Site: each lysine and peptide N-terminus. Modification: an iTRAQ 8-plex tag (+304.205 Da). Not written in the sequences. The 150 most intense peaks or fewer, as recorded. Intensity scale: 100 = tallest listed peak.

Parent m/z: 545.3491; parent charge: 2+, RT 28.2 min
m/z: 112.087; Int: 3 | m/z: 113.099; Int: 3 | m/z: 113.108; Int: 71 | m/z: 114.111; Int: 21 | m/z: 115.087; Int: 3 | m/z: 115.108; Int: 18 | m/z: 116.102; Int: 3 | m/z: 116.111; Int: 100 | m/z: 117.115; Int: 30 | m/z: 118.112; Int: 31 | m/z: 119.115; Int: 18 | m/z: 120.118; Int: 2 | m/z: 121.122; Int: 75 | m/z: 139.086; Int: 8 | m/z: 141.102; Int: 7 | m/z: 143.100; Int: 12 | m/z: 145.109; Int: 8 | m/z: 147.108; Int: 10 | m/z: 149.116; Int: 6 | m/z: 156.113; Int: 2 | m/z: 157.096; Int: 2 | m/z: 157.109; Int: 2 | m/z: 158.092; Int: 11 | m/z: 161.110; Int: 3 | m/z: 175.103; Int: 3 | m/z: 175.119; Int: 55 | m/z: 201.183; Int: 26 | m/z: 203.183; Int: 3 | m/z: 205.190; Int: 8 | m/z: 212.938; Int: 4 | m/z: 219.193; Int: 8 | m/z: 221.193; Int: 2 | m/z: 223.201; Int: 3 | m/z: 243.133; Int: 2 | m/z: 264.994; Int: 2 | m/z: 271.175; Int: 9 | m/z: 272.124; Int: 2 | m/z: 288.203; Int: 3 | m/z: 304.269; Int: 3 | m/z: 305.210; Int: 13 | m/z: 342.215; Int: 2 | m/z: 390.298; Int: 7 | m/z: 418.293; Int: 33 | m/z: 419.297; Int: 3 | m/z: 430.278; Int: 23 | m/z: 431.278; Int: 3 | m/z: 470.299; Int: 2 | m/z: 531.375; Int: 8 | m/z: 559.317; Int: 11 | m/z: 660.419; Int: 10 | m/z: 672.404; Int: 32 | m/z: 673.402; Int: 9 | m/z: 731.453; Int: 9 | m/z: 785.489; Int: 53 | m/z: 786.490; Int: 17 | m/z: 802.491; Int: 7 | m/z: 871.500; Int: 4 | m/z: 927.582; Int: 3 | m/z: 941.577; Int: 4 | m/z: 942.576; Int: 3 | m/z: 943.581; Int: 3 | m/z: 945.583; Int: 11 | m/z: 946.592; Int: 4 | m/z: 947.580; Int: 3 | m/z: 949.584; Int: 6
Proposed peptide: ILEAALR - good, 95%
Modifications: only the fixed ones
Formula: C42[13C]7H88N13[15N]O13
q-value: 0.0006
Measured neutral mass: 1088.684 Da
Order not fixed by the main ion series: none
Identified fragments: 116.111 tag reporter; 121.122 tag reporter; 113.108 tag reporter; 175.119 y1; 418.293 b1; 672.404 y6; 118.112 tag reporter; 117.115 tag reporter; 430.278 y4; 114.111 tag reporter; 119.115 tag reporter; 115.108 tag reporter; 305.210 whole tag; 559.317 y5; 158.092 y1-NH3; 660.419 b3; 271.175 y2-NH3; 673.402 y6 isotope; 731.453 b4; 531.375 b2; 390.298 a1; 802.491 b5; 116.102 tag reporter; 288.203 y2; 431.278 y4 isotope; 419.297 b1 isotope; 112.087 immonium R-NH3; 120.118 tag reporter; 272.124 int(EAA); 157.109 y1-H2O; 243.133 int(LE); 342.215 y3-NH3

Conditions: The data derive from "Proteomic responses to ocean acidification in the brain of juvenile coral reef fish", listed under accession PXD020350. The sample comes from Acanthochromis polyacanthus. Recorded for this sample: material: whole brain; time: juvenile, 5 weeks old; extract: protein, tryptic peptides, SCX fractionated; mixed channels: control and elevated CO2 (short-term, long-term, inter-generational) for sensitive and tolerant parental phenotypes. Protease for the digest: trypsin. The peptides were measured on Q Exactive HF.